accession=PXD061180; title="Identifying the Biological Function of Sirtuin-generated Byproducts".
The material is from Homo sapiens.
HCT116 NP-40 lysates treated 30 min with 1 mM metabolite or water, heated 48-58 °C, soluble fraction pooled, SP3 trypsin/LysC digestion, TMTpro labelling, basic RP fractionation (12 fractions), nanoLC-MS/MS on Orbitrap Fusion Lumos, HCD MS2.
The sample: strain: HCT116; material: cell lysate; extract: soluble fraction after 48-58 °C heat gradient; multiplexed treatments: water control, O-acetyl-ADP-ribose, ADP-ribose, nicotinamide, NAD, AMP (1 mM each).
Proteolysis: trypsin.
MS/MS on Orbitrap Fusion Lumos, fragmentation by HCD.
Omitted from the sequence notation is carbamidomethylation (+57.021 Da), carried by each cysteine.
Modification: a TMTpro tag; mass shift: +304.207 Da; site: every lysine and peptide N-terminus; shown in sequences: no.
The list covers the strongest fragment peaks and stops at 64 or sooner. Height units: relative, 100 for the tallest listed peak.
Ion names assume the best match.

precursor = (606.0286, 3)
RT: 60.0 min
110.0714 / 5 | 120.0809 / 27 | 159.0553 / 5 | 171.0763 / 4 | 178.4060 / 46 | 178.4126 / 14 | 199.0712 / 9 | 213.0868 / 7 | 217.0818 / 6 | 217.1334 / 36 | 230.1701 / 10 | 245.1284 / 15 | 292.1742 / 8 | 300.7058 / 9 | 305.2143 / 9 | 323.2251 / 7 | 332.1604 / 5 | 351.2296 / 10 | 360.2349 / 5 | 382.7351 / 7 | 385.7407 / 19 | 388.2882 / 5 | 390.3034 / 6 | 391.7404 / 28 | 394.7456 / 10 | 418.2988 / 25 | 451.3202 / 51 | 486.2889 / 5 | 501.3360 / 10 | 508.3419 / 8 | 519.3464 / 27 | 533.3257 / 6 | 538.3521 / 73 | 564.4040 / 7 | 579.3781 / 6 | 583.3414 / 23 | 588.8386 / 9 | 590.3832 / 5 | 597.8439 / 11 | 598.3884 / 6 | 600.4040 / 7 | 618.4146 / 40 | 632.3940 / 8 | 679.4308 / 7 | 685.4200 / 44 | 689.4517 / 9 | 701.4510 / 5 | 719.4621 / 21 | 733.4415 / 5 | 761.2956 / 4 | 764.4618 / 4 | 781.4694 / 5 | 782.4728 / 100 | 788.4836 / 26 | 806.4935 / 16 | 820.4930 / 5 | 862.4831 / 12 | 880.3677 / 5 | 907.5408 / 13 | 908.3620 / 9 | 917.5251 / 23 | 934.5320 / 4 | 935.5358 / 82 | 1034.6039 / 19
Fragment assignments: immonium F (120.08), SE-H2O internal (199.07), SE internal (217.08), PF-CO internal (217.13), PF internal (245.13), intact tag (305.21), PFS internal (332.16), y4-H2O++ (382.74), a1+ (390.30), y4++ (391.74), b1+ (418.30), y1+ (451.32), b2-H2O+ (501.34), b2+ (519.35), y2+ (538.35), b3-H2O+ (600.40), b3+ (618.41), y3+ (685.42), b4-H2O+ (701.45), b4+ (719.46), y4-H2O+ (764.46), y4+ (782.47), b5-H2O+ (788.48), b5+ (806.49), a6+ (907.54), b6-H2O+ (917.53), b6+ (935.54), b7+ (1034.60)
Interpretation: ITVTSEVPFSK
Estimated probability: 0.99
Modified residues: only the fixed ones | Monoisotopic mass: 1815.0639 Da | Precursor error: +0.0 ppm | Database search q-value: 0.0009 | Protein's organism: Homo sapiens | Observed mass: 1815.064 Da | Order not shown by the fragments: none